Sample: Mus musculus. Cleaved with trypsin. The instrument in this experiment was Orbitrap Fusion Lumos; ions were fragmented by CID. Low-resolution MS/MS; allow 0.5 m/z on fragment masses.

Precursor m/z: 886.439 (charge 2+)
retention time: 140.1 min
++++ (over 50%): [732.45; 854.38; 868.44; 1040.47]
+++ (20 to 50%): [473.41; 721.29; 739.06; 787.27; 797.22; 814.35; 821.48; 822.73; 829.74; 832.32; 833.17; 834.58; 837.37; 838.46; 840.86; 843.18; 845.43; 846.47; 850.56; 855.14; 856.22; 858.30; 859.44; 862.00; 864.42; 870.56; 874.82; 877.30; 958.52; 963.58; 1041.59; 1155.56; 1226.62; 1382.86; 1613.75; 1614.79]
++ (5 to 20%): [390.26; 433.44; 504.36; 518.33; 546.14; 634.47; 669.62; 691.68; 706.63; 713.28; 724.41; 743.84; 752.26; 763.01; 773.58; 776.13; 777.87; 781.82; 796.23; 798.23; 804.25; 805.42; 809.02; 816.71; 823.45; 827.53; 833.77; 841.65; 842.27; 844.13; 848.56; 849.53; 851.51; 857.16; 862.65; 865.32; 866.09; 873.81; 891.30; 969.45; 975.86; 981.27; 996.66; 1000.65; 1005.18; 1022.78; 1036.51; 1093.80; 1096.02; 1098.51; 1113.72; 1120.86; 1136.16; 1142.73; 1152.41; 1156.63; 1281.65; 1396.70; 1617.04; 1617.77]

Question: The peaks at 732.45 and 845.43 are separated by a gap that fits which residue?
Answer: The distance between the peaks is 112.98, which fits the residue mass of leucine or isoleucine (L/I), 113.08.

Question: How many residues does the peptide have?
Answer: Its length is 14 residues.

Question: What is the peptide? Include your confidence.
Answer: [TMT6plex]-C[Carbamidomethyl]GVADLITTC[Carbamidomethyl]YGGR (99%)

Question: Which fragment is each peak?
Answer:
390.26 b(1)+
518.33 a(3)+
713.28 y(6)+
732.45 b(5)+
814.35 y(7)+
845.43 b(6)+
846.47 b(6)+ isotope
958.52 b(7)+
1040.47 y(9)+
1041.59 y(9)+ isotope
1155.56 y(10)+
1156.63 y(10)+ isotope
1226.62 y(11)+

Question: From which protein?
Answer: Glycerol-3-phosphate dehydrogenase 1-like protein (Gpd1l, Q3ULJ0), residues 258 to 271 (shared; other genes: 1).